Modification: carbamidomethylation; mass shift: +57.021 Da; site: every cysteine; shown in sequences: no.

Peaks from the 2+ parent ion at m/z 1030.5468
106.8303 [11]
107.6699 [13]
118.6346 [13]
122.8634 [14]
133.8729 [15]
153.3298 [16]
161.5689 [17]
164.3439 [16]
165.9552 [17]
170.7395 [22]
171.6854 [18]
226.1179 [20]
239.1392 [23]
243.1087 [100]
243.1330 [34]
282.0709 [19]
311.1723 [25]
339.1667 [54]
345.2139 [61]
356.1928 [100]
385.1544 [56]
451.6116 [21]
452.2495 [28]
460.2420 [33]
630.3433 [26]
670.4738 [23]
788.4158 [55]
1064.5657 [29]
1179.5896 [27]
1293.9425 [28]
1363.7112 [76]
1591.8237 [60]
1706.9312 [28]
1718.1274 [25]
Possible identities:
  QNIIEVALDYLSAGLDPTK (confidence 0.50)
  QNIIEVALDYLSAGIDPTK (confidence 0.50)
These differ only by I and L, which have the same mass.
Neutral mass: 2059.079 Da
Peak labels (top candidate):
356.1928,b3
243.1087,b2
1363.7112,y13
345.2139,y3
1591.8237,y15
788.4158,y8
339.1667,b3-NH3
243.1330,internal-IE
460.2420,y4
1064.5657,y10
452.2495,b4-NH3
1179.5896,y11
630.3433,y6

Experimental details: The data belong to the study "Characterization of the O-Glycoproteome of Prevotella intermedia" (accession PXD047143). organism=Prevotella intermedia ATCC 25611 = DSM 20706. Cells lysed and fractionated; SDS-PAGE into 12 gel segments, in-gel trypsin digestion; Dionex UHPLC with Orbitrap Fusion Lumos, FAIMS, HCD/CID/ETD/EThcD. Experimental condition: strain: ATCC 25611. Digestion protease: trypsin. MS/MS acquired on Orbitrap Fusion Lumos.